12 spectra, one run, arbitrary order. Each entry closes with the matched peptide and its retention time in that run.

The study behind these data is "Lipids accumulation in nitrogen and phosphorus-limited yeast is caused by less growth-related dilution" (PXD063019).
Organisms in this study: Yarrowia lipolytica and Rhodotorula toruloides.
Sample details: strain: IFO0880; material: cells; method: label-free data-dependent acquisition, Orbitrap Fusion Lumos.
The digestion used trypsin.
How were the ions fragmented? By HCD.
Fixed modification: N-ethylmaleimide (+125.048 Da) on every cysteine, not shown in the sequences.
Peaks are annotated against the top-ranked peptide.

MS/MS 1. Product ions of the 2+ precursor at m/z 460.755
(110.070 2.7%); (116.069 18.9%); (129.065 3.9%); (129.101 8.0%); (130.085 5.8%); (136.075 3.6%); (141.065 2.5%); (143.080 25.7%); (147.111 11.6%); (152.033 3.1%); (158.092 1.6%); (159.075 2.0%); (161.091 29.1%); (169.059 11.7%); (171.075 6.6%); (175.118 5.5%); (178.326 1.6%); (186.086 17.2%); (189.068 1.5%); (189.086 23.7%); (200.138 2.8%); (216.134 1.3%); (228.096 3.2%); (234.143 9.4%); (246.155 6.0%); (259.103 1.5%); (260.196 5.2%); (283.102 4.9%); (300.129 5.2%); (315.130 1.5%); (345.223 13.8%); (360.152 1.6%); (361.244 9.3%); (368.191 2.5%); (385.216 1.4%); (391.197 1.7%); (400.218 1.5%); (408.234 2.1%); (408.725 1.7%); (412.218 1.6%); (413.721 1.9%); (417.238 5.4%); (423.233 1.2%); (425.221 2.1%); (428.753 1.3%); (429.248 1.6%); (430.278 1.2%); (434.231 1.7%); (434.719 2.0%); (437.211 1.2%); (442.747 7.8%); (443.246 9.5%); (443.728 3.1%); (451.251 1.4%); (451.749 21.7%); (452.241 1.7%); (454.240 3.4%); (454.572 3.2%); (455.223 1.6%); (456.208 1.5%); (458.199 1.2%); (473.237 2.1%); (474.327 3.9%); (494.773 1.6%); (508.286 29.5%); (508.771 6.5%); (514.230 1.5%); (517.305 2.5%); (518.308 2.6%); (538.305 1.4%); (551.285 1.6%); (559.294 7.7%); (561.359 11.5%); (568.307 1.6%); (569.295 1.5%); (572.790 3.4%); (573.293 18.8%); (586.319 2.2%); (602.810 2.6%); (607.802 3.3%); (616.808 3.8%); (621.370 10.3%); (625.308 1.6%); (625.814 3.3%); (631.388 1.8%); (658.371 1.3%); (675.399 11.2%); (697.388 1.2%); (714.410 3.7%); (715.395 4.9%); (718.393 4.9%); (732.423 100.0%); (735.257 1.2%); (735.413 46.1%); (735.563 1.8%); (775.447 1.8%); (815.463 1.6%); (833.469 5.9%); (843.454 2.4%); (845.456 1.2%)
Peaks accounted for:
147.111,y1+
260.196,y2+
361.244,y3+
474.327,y4+
561.359,y5+
675.399,y6+
732.423,y7+
833.469,y8+
417.238,y8++
189.086,b2+
360.152,b4+
129.101,y1-H2O+
130.085,y1-NH3+
658.371,y6-NH3+
714.410,y7-H2O+
715.395,y7-NH3+
815.463,y8-H2O+
408.234,y8-H2O++
408.725,y8-NH3++
171.075,b2-H2O+
228.096,b3-H2O+
161.091,a2+
451.749,p-H2O++
452.241,p-NH3++
141.065,internal-TG-H2O
159.075,internal-TG
259.103,internal-GNS
Peptide call: STGNSLTLK - confident
Probably mixed in: GQNLYVAR, charge 2, m/z 460.75; its peaks: y1+ 175.118, b2+ 186.086, y2+ 246.155, b3+ 300.129, y3+ 345.223, y4+ 508.286, y5+ 621.370, y6+ 735.413
RT (min): 28.1

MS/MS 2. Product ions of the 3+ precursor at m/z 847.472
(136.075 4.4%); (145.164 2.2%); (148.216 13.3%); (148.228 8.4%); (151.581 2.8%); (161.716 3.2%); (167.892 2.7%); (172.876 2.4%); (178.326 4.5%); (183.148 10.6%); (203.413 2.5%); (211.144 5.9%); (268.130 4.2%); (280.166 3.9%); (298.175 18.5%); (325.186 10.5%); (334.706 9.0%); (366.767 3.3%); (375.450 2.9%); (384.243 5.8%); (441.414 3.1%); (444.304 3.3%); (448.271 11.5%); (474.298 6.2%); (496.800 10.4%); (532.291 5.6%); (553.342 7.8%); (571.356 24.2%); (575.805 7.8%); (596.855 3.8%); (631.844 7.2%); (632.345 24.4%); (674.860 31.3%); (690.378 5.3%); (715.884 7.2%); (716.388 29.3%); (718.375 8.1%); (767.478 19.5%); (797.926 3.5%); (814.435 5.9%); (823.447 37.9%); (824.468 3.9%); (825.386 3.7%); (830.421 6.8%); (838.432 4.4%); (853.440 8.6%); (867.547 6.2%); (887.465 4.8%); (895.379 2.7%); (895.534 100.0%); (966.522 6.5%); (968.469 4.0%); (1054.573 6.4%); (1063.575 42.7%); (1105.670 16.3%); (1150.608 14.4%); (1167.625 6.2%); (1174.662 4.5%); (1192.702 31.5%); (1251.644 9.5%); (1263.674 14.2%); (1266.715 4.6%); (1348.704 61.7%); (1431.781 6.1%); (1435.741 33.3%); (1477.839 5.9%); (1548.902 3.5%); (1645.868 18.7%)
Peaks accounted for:
474.298,y4+
690.378,y6+
853.440,y7+
966.522,y8+
1063.575,y9+
532.291,y9++
1150.608,y10+
575.805,y10++
1251.644,y11+
1348.704,y12+
674.860,y12++
1435.741,y13+
718.375,y13++
1645.868,y15+
823.447,y15++
887.465,y16++
571.356,b5+
334.706,b6++
767.478,b7+
384.243,b7++
895.534,b8+
448.271,b8++
496.800,b9++
1105.670,b10+
553.342,b10++
1192.702,b11+
596.855,b11++
1477.839,b14+
814.435,y15-H2O++
1174.662,b22-H2O++
183.148,internal-LP-CO
211.144,internal-LP
280.166,internal-SLP-H2O
298.175,internal-SLP
325.186,internal-PVQ
136.075,imm. Y
Peptide call: RLTSLPVQPLSPTSPLYTDLVSR - confident
RT (min): 81.9

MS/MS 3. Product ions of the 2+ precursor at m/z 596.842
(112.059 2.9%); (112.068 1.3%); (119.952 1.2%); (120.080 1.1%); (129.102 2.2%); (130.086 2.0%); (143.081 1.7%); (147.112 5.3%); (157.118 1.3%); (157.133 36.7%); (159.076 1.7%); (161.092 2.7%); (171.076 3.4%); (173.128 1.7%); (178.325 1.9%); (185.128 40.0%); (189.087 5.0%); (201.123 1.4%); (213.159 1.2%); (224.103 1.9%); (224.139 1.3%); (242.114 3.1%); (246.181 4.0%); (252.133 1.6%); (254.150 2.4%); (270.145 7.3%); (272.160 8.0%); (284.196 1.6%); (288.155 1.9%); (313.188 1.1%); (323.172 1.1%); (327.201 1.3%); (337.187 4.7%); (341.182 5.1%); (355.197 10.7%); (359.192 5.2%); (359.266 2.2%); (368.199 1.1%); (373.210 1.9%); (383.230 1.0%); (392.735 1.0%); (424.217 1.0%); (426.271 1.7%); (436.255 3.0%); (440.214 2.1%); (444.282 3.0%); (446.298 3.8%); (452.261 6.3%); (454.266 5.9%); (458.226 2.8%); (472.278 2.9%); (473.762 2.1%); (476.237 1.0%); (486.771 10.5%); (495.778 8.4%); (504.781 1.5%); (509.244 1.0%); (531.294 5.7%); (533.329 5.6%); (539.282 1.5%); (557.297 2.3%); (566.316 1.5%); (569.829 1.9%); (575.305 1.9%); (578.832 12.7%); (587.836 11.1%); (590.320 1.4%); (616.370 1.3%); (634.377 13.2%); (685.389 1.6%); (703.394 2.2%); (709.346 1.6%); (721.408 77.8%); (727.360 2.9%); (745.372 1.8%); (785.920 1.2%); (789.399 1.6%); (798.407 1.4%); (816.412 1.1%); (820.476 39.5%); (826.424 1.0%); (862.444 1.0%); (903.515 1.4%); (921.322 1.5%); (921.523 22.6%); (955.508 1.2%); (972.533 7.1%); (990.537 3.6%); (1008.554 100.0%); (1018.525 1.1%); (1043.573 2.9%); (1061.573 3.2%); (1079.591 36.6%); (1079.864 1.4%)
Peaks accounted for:
147.112,y1+
246.181,y2+
359.266,y3+
446.298,y4+
533.329,y5+
634.377,y6+
721.408,y7+
820.476,y8+
921.523,y9+
1008.554,y10+
504.781,y10++
1079.591,y11+
185.128,b2+
272.160,b3+
373.210,b4+
472.278,b5+
129.102,y1-H2O+
130.086,y1-NH3+
616.370,y6-H2O+
703.394,y7-H2O+
903.515,y9-H2O+
452.261,y9-H2O++
990.537,y10-H2O+
495.778,y10-H2O++
1061.573,y11-H2O+
531.294,y11-H2O++
254.150,b3-H2O+
355.197,b4-H2O+
454.266,b5-H2O+
816.412,b9-H2O+
157.133,a2+
444.282,a5+
587.836,p-H2O++
159.076,internal-AS
161.092,internal-ST-CO
171.076,internal-ST-H2O
173.128,internal-TV-CO
189.087,internal-ST
201.123,internal-TV
213.159,internal-LV
270.145,internal-STV-H2O
288.155,internal-STV
359.192,internal-ASTV
Peptide call: IASTVSTSSLVK - confident
RT (min): 41.4

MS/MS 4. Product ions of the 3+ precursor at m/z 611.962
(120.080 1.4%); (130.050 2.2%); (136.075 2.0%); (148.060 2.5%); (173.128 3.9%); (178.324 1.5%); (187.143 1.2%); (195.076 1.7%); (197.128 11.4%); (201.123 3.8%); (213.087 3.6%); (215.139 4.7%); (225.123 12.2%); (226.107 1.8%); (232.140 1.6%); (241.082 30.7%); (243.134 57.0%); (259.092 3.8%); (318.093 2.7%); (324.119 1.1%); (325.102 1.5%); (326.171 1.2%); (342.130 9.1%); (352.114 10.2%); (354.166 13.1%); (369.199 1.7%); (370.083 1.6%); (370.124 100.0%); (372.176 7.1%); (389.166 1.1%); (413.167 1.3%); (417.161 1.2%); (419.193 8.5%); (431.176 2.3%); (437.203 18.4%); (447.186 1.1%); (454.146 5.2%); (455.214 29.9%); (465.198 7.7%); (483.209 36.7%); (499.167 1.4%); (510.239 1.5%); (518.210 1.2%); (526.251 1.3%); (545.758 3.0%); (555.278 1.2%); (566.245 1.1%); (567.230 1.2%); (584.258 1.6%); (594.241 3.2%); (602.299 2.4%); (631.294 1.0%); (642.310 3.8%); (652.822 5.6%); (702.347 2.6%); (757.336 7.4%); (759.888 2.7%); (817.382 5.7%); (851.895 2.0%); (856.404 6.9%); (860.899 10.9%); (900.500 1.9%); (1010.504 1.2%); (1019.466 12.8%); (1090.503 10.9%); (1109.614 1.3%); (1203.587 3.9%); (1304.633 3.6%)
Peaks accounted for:
232.140,y2+
369.199,y3+
555.278,y4+
642.310,y5+
757.336,y6+
856.404,y7+
1019.466,y8+
510.239,y8++
1090.503,y9+
545.758,y9++
1203.587,y10+
602.299,y10++
1304.633,y11+
652.822,y11++
817.382,y14++
860.899,y15++
201.123,b2+
431.176,b4+
631.294,b6+
851.895,y15-H2O++
413.167,b4-H2O+
173.128,a2+
136.075,imm. Y
Peptide call: ISDDVTLAYVDSWHGR - confident
RT (min): 64.3

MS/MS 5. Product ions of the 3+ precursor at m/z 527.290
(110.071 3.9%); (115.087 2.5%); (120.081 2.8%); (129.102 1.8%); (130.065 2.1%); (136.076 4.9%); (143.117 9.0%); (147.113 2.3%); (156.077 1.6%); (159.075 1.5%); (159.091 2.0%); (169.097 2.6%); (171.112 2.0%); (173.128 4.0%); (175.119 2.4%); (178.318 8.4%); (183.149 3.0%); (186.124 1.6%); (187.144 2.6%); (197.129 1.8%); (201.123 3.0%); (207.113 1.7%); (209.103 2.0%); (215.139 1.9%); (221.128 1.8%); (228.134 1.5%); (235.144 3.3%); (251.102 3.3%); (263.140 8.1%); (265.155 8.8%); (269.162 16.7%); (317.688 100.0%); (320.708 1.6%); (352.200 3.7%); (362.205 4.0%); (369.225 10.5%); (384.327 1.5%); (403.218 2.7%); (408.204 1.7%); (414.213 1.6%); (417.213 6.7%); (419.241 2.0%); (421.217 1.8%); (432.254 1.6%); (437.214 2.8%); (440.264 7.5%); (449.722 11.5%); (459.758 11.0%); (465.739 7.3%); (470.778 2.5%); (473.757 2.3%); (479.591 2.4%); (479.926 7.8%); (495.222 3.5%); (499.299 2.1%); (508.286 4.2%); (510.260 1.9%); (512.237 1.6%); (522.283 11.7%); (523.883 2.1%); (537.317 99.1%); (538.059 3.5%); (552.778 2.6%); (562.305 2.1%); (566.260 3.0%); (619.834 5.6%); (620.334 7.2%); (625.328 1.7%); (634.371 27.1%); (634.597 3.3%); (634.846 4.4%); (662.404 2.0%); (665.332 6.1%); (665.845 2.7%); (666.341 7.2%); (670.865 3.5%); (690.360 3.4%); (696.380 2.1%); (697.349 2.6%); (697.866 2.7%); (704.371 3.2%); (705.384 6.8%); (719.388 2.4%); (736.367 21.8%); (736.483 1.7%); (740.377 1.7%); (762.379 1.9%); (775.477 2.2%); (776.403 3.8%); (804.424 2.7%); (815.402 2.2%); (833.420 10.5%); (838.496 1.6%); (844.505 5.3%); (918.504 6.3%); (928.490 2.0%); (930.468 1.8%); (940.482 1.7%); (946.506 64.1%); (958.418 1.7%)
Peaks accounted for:
175.119,y1+
369.225,y3+
440.264,y4+
537.317,y5+
269.162,y5++
634.371,y6+
317.688,y6++
844.505,y8+
705.384,y13++
508.286,y14+++
171.112,b2+
665.332,b6+
736.367,b7+
833.420,b8+
417.213,b8++
946.506,b9+
473.757,b9++
522.283,b10++
352.200,y3-NH3+
696.380,y13-H2O++
510.260,b5-H2O+
815.402,b8-H2O+
408.204,b8-H2O++
928.490,b9-H2O+
143.117,a2+
918.504,a9+
169.097,internal-AP
209.103,internal-HA
419.241,internal-LHAP
437.214,internal-DLHA
495.222,internal-EDLH
110.071,imm. H
Peptide call: GLEDLHAPLPPAPPR - confident
RT (min): 60.3

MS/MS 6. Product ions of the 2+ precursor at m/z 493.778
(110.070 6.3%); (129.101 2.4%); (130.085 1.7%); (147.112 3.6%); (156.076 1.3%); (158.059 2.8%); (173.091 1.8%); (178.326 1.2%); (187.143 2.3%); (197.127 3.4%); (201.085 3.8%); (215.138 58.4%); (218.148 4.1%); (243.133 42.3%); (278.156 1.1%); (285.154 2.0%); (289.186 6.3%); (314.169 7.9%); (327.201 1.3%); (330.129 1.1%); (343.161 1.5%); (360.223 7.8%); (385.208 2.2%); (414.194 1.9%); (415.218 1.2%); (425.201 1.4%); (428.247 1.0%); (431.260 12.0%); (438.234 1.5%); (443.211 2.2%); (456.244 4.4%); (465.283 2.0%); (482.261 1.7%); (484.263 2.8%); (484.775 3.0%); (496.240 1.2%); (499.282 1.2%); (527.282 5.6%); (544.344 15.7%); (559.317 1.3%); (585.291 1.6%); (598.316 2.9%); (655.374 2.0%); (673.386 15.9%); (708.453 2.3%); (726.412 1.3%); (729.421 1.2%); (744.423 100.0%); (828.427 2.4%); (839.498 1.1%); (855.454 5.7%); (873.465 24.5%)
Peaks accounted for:
147.112,y1+
218.148,y2+
289.186,y3+
360.223,y4+
431.260,y5+
544.344,y6+
673.386,y7+
744.423,y8+
873.465,y9+
243.133,b2+
314.169,b3+
443.211,b4+
129.101,y1-H2O+
130.085,y1-NH3+
655.374,y7-H2O+
726.412,y8-H2O+
855.454,y9-H2O+
425.201,b4-H2O+
215.138,a2+
415.218,a4+
484.775,p-H2O++
173.091,internal-EA-CO
201.085,internal-EA
285.154,internal-AAAA
327.201,internal-LAAA
330.129,internal-EAE
385.208,internal-AELA
Peptide call: LEAELAAAAK - confident
RT (min): 37.6

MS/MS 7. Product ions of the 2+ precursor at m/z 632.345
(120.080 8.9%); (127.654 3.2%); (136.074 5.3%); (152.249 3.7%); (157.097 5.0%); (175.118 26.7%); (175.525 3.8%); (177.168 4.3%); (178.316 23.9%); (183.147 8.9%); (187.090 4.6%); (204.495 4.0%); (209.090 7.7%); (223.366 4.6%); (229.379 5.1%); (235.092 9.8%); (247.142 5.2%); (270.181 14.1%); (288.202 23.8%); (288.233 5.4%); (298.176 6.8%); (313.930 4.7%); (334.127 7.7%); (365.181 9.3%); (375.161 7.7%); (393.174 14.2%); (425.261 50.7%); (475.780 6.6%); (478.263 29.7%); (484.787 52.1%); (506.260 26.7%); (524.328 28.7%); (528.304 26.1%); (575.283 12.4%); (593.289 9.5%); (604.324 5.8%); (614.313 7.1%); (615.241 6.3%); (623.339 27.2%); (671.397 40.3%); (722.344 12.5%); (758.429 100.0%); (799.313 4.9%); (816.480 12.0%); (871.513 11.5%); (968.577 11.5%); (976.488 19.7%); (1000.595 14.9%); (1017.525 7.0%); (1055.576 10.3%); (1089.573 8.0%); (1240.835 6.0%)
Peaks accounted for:
175.118,y1+
288.202,y2+
425.261,y3+
524.328,y4+
671.397,y5+
758.429,y6+
871.513,y7+
968.577,y8+
484.787,y8++
528.304,y9++
209.090,b2+
393.174,b4+
506.260,b5+
593.289,b6+
976.488,b9+
1089.573,b10+
475.780,y8-H2O++
375.161,b4-H2O+
575.283,b6-H2O+
722.344,b7-H2O+
365.181,a4+
478.263,a5+
623.339,p-H2O++
247.142,internal-FV
298.176,internal-SPL
120.080,imm. F
Peptide call: (-17.03)-QPSPLSFVHLR - confident
RT (min): 80.7

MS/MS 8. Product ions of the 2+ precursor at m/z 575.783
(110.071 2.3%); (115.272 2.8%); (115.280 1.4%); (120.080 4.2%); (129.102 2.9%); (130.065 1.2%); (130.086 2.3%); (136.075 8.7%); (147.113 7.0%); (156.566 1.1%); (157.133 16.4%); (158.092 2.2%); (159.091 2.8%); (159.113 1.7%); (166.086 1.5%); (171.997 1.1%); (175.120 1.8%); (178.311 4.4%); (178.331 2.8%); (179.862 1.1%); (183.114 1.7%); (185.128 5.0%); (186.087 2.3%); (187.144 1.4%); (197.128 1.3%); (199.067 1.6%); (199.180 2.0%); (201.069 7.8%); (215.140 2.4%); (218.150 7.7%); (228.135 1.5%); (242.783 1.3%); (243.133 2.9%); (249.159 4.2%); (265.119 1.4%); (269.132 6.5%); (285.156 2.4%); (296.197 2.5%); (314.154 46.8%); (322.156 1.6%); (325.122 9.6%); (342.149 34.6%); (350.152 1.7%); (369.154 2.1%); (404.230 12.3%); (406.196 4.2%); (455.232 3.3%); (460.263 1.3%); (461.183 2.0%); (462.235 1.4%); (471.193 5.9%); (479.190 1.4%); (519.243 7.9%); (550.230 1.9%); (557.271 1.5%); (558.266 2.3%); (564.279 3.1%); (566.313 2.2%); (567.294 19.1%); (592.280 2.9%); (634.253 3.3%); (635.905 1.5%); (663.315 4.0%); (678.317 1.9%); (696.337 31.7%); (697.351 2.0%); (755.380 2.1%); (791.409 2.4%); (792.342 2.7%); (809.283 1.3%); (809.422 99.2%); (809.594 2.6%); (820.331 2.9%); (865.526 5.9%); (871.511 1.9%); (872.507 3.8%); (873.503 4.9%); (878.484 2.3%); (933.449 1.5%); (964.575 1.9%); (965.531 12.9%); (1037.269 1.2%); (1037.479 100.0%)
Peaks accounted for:
147.113,y1+
218.150,y2+
404.230,y3+
567.294,y4+
696.337,y5+
809.422,y6+
1037.479,y7+
519.243,y7++
342.149,b2+
455.232,b3+
129.102,y1-H2O+
130.086,y1-NH3+
791.409,y6-H2O+
314.154,a2+
215.140,internal-LE-CO
243.133,internal-LE
322.156,internal-YW-CO
350.152,internal-YW
406.196,internal-LEY
461.183,internal-EYW-H2O
471.193,internal-CLE
479.190,internal-EYW
550.230,internal-EYWA
592.280,internal-LEYW
634.253,internal-CLEY
136.075,imm. Y
159.091,imm. W
Peptide call: ICLEYWAK - confident
RT (min): 67.7

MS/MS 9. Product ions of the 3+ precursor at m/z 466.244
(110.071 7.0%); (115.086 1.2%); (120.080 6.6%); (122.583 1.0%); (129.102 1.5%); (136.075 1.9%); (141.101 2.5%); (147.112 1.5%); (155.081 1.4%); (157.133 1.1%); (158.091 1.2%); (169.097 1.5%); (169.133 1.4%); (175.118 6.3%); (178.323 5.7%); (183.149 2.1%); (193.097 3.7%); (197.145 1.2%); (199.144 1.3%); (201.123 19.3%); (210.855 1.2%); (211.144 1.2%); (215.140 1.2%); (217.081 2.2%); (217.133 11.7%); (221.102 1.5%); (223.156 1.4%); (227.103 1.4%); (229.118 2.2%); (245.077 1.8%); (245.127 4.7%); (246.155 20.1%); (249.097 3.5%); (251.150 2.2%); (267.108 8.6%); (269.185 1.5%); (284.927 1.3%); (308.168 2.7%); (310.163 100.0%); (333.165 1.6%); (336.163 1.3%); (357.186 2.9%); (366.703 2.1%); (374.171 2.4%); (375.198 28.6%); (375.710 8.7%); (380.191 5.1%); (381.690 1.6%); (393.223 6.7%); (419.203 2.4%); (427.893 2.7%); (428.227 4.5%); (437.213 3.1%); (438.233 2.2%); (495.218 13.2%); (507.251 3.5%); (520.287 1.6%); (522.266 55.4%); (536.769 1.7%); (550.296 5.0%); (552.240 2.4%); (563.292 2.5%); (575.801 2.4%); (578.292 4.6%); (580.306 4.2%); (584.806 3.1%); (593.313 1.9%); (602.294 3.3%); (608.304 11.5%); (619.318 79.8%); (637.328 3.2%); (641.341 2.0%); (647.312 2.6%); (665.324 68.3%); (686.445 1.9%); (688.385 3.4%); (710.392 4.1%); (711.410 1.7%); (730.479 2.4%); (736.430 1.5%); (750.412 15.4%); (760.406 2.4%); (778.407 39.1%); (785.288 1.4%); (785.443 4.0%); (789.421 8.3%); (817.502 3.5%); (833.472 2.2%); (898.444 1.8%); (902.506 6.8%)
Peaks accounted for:
175.118,y1+
246.155,y2+
375.198,y3+
522.266,y4+
619.318,y5+
310.163,y5++
366.703,y6++
789.421,y7+
902.506,y8+
520.287,y9++
584.806,y10++
229.118,b2+
495.218,b4+
608.304,b5+
665.324,b6+
333.165,b6++
778.407,b7+
438.233,b8++
158.091,y1-NH3+
357.186,y3-H2O+
602.294,y5-NH3+
575.801,y10-H2O++
647.312,b6-H2O+
201.123,a2+
580.306,a5+
637.328,a6+
750.412,a7+
183.149,internal-LP-CO
211.144,internal-LP
217.133,internal-PF-CO
223.156,internal-HL-CO
245.127,internal-PF
249.097,internal-EH-H2O
251.150,internal-HL
267.108,internal-EH
374.171,internal-PFE
380.191,internal-IEH
437.213,internal-EHLG
110.071,imm. H
120.080,imm. F
Peptide call: DIEHLGLPFEAR - confident
RT (min): 71.5

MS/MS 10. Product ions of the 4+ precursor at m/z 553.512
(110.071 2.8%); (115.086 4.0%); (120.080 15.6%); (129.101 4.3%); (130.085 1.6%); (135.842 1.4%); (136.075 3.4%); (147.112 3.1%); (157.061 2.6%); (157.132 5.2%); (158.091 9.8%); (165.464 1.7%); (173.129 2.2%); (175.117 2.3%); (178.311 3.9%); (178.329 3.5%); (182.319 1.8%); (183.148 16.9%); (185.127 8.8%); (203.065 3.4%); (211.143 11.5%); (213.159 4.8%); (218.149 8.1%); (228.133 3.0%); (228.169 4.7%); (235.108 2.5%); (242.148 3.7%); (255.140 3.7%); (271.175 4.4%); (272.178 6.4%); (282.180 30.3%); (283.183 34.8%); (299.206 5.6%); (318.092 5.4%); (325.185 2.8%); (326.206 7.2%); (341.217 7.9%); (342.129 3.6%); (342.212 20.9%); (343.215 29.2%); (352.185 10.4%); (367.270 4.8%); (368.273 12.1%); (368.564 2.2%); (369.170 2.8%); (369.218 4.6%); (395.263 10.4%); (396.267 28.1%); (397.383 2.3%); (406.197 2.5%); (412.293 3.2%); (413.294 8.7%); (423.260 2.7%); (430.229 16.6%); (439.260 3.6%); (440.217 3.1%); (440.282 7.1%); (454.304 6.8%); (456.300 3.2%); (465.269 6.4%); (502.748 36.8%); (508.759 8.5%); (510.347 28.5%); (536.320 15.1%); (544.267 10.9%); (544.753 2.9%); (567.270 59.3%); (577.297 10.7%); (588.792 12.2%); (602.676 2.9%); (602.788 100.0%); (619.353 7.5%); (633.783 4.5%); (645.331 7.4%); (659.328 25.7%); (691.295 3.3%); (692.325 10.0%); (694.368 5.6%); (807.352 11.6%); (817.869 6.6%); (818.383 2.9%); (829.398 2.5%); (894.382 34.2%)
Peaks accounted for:
147.112,y1+
218.149,y2+
430.229,y4+
577.297,y5+
692.325,y6+
807.352,y7+
894.382,y8+
352.185,b5++
502.748,b8++
567.270,b9++
602.788,b10++
659.328,b11++
817.869,b14++
129.101,y1-H2O+
130.085,y1-NH3+
423.260,b3-H2O+
157.132,internal-AI-CO
185.127,internal-AI
203.065,internal-DS
318.092,internal-SDD
120.080,imm. F
Peptide call: RRQFDSVDEAISDDFPDAK - confident
RT (min): 56.7

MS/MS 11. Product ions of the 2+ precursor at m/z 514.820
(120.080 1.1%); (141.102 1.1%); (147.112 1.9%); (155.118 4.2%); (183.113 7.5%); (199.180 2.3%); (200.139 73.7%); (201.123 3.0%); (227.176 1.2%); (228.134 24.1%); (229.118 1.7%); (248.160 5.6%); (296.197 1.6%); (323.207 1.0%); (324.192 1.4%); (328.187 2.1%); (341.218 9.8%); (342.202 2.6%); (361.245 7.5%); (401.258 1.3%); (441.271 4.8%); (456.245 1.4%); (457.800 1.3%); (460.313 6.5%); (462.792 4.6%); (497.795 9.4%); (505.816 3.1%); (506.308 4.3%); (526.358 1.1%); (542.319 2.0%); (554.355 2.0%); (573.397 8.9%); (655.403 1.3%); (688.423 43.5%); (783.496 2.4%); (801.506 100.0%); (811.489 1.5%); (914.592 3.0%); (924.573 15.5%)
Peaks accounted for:
147.112,y1+
248.160,y2+
361.245,y3+
460.313,y4+
573.397,y5+
688.423,y6+
801.506,y7+
401.258,y7++
914.592,y8+
457.800,y8++
228.134,b2+
341.218,b3+
456.245,b4+
783.496,y7-H2O+
323.207,b3-H2O+
324.192,b3-NH3+
200.139,a2+
505.816,p-H2O++
506.308,p-NH3++
199.180,internal-LL-CO
201.123,internal-LD-CO
227.176,internal-LL
229.118,internal-LD
328.187,internal-DIV
342.202,internal-LLD
441.271,internal-LDIV
Peptide call: NLLDIVLTK - confident
RT (min): 83.0

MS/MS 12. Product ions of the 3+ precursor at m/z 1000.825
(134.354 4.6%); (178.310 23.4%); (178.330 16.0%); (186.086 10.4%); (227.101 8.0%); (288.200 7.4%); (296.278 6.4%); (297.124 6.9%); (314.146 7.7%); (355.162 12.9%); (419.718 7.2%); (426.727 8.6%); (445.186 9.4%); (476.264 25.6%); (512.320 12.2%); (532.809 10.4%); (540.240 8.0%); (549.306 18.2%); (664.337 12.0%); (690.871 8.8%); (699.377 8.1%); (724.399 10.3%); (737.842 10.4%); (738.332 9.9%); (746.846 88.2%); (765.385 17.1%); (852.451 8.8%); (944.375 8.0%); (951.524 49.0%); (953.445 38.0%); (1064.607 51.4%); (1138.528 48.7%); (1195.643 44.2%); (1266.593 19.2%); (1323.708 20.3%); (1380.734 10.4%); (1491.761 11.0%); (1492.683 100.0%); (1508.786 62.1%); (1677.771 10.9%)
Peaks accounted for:
288.200,y2+
549.306,y4+
664.337,y5+
765.385,y6+
953.445,y8+
1138.528,y10+
1266.593,y11+
1492.683,y13+
746.846,y13++
1677.771,y15+
512.320,b4+
724.399,b6+
852.451,b7+
426.727,b7++
951.524,b8+
476.264,b8++
1064.607,b9+
532.809,b9++
1195.643,b10+
1323.708,b11+
1380.734,b12+
690.871,b12++
1508.786,b13+
737.842,y13-H2O++
738.332,y13-NH3++
1491.761,b13-NH3+
186.086,internal-QG
227.101,internal-PE
314.146,internal-QGQ
355.162,internal-QPE
445.186,internal-MQGQ
540.240,internal-PEQGQ
Peptide call: LERLPDQVIMQGQPEQGQGMTDFNRL - confident
RT (min): 71.1